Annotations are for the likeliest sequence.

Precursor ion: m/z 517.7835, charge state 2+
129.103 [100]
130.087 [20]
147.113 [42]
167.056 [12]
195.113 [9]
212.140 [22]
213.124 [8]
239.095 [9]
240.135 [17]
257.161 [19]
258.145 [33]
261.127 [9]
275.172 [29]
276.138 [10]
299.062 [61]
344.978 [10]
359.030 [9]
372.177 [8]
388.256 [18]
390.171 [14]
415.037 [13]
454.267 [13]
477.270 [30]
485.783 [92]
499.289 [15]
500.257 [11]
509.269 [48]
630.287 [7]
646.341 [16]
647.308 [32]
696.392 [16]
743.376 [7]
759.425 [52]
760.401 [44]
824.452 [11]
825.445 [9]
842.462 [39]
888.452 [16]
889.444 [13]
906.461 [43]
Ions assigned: 147.11 = y(1), 275.17 = y(2), 388.26 = y(3), 646.34 = y(5), 759.43 = y(6), 906.46 = y(7), 276.14 = b(2), 647.31 = b(5), 888.45 = b(7), 129.10 = y(1)-H2O, 130.09 = y(1)-NH3, 257.16 = y(2)-H2O, 258.15 = y(2)-NH3, 499.29 = y(4)-H2O, 842.46 = y(7)-CH4SO, 212.14 = b(2)-CH4SO, 454.27 = b(4)-CH4SO, 500.26 = b(4)-H2O, 630.29 = b(5)-NH3, 696.39 = b(6)-CH4SO, 824.45 = b(7)-CH4SO, 485.78 = parent-CH4SO(2+), 509.27 = parent-NH3(2+), 261.13 = internal-M(+15.99)L, 372.18 = internal-LEE, 390.17 = internal-M(+15.99)LE
Leading candidate: KM(+15.99)LEEIQK
Posterior probability: 99%
Molecular formula: C44H79N11O15S
Explained intensity: 75%
Protein: Guanylate-binding protein 2 (GBP2, P32456)
Observed mass: 1033.552 Da
Order not fixed by the main ion series: none

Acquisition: Organism(s): Homo sapiens. Protein digestion was performed with trypsin. The experiment used HCD for fragmentation.